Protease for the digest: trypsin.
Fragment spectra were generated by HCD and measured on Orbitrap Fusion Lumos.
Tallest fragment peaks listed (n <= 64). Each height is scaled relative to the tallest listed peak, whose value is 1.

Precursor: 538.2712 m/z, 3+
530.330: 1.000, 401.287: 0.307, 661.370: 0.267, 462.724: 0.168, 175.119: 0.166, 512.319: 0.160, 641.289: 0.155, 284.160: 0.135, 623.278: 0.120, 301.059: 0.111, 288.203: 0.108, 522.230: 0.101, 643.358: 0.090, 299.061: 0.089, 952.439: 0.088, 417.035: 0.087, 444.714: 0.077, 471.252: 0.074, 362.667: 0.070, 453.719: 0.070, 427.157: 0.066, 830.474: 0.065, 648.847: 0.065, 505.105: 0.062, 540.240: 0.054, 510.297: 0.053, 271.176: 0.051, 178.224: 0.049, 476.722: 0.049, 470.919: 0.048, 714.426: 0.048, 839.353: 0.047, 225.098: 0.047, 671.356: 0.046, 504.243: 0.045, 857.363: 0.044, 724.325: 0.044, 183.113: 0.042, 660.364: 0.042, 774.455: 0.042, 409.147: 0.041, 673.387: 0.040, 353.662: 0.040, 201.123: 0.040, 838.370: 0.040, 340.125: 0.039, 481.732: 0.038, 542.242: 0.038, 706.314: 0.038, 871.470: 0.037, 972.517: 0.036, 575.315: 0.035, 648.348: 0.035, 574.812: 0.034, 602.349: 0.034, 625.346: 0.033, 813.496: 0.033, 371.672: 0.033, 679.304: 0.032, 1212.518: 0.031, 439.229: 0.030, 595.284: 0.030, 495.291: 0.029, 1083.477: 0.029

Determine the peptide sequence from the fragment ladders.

Neutral mass 1611.792 Da (precursor m/z 538.2712, 3+).

y fragments, read from the C-terminus, starting with one water and one proton (19.018):
y1 175.119: +156.101 = R
y2 288.203: +113.084 = L/I
y3 401.287: +113.084 = L/I
y4 530.330: +129.043 = E
y5 661.370: +131.040 = M
y6 774.455: +113.085 = L/I
y7 871.470: +97.015 = N(-17.03)
y8 972.517: +101.047 = T
What is left from the last y ion to MH+: 640.28 = a gap, not read here

b ions: N-terminus first, starting mass one proton (1.007):
b 340.125: +339.118 = a gap, not read here
b 427.157: +87.032 = S
b 540.240: +113.083 = L/I
b 641.289: +101.049 = T
b 839.353: +198.064 = a gap, not read here
b 952.439: +113.086 = L/I
b 1083.477: +131.038 = M
b 1212.518: +129.041 = E
Interval from the last b ion to the full peptide (MH+ less H2O): 382.27 = a gap, not read here

The steps fix <gap 339.118>SLTTN[Ammonia-loss]LMELLR, where a mass stands for residues that they leave open. L stands for leucine or isoleucine, which have the same mass.

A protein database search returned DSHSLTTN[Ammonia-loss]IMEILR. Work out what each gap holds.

339.118: DSH, 339.118 by calculation
The peptide's calculated mass is 1611.793 Da.

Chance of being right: 0.90
Annotation: 175.12 y1; 288.20 y2; 401.29 y3; 530.33 y4; 661.37 y5; 774.46 y6; 871.47 y7; 972.52 y8; 470.92 y12^3; 340.13 b3; 427.16 b4; 540.24 b5; 641.29 b6; 371.67 b7^2; 839.35 b8; 952.44 b9; 476.72 b9^2; 1083.48 b10; 542.24 b10^2; 1212.52 b11; 271.18 y2-NH3; 512.32 y4-H2O; 643.36 y5-H2O; 409.15 b4-H2O; 522.23 b5-H2O; 623.28 b6-H2O; 724.33 b7-H2O; 362.67 b7-H2O^2; 183.11 internal SL-H2O; 201.12 internal SL; 225.10 internal SH; 439.23 internal HSLT; 471.25 y12^3 13C